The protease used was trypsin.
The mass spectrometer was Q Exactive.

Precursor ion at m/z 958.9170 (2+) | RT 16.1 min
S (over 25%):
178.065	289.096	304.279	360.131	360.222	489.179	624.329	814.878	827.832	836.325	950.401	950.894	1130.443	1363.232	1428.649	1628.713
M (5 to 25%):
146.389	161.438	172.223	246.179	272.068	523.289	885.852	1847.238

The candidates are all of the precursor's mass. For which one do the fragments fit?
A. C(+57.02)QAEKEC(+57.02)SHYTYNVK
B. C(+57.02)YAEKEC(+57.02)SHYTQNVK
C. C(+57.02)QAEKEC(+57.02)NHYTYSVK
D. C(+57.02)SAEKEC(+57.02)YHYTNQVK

Candidate A: C(+57.02)QAEKEC(+57.02)SHYTYNVK. Tally of matched b and y ions: 13 for A, 4 for B, 9 for C and 3 for D.

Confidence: confident
Ions assigned:
y2: 246.179
b2-NH3: 272.068
b2: 289.096
b3: 360.131
y3: 360.222
b4: 489.179
y4: 523.289
y5: 624.329
y13++: 814.878
b13-NH3++: 827.832
b13++: 836.325
b14++: 885.852
prec-NH3++: 950.401
b9: 1130.443
y11: 1428.649
y13: 1628.713